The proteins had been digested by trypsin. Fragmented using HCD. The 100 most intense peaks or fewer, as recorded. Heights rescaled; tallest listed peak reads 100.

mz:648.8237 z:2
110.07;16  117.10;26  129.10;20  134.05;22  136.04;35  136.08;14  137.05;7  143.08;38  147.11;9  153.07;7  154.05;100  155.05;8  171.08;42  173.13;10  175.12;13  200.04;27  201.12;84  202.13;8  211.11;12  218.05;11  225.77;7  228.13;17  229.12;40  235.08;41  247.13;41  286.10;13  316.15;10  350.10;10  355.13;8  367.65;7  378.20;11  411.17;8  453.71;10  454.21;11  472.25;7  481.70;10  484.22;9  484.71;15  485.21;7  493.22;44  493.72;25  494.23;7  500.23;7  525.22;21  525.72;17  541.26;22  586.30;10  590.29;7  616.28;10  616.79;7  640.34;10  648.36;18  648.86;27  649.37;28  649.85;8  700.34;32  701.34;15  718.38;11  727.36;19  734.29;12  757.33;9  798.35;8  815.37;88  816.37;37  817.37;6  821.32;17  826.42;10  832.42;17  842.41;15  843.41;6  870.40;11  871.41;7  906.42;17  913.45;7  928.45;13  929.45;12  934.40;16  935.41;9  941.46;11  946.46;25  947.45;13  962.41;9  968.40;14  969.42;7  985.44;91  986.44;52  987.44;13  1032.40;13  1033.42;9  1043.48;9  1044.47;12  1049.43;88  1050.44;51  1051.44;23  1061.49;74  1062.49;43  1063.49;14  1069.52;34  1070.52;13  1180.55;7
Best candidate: VQGADVSVYGSSK, probability 0.90
PTMs: none
Theoretical neutral mass: 1295.6357 Da
Backbone bonds with an ion: 6 of 12
Ion assignments: {"129.10": "y1-H2O", "136.08": "imm Y", "147.11": "y1", "211.11": "b2-NH3", "228.13": "b2", "378.20": "y4", "541.26": "y5", "590.29": "y12-H2O(2+)", "727.36": "y7", "941.46": "y9", "1069.52": "y11", "1070.52": "y11+i", "1180.55": "y12-NH3"}